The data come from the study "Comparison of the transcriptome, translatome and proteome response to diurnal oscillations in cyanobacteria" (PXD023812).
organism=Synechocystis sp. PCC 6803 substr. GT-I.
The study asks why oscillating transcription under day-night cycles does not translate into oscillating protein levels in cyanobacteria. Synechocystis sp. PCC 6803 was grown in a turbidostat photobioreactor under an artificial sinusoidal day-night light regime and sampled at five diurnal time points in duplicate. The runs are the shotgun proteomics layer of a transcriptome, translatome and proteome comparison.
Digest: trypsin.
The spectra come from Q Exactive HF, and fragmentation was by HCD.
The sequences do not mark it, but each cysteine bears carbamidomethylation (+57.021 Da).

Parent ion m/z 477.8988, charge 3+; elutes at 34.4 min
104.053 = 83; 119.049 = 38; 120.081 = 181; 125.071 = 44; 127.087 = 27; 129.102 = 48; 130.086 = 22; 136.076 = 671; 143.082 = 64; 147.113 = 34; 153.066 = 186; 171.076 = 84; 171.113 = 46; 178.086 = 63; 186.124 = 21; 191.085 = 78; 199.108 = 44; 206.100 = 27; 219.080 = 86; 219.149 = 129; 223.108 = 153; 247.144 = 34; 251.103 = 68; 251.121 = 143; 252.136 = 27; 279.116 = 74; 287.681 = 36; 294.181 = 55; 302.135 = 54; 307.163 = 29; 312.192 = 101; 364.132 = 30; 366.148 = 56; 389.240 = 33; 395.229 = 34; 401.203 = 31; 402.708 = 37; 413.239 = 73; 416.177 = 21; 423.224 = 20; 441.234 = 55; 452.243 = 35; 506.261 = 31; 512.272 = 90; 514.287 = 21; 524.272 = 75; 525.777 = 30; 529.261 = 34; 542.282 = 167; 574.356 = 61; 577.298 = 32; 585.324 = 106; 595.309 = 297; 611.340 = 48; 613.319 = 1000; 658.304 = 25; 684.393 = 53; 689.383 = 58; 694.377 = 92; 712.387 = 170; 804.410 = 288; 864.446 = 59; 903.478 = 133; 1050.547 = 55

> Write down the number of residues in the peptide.
The peptide is 12 residues long.

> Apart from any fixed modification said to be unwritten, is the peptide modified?
Yes, the peptide has deamidation on N6.

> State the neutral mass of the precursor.
The calculation (m/z − 1.00728) × 3 returns 1430.675 Da.

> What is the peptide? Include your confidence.
YSMFVN(+0.98)DGKIEK
Reliability: 99%

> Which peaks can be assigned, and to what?
104.053 [immonium M]; 120.081 [immonium F]; 129.102 [y1-H2O]; 130.086 [y1-NH3]; 136.076 [immonium Y]; 147.113 [y1]; 223.108 [a2]; 251.103 [b2]; 287.681 [y5 2+]; 364.132 [b3-H2O]; 366.148 [int(SMF)]; 389.240 [y3]; 402.708 [y7 2+]; 416.177 [int(N(+0.98)DGK)]; 452.243 [y8 2+]; 525.777 [y9 2+]; 574.356 [y5]; 689.383 [y6]; 804.410 [y7]; 903.478 [y8]; 1050.547 [y9]